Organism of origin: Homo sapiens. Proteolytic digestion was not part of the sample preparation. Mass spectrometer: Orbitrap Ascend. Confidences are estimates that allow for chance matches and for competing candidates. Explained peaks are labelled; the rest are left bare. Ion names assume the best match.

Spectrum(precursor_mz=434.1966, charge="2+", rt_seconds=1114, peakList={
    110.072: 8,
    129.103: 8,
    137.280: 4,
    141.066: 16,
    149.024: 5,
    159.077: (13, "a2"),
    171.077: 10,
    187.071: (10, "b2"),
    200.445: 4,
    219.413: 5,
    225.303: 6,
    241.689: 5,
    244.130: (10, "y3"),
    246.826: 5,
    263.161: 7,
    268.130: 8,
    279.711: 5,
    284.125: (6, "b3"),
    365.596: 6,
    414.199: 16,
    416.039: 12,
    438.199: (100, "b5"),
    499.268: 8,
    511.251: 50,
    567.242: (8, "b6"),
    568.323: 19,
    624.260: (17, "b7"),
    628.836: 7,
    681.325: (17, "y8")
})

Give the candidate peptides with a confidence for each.
GEPGPEGPAG
Est. probability: 99%

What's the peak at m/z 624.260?
At m/z 624.260: b7, corresponding to the first 7 residues (GEPGPEG), charge 1+.

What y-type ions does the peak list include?
y3 and y8.

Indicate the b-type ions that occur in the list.
b2, b3, b5, b6 and b7.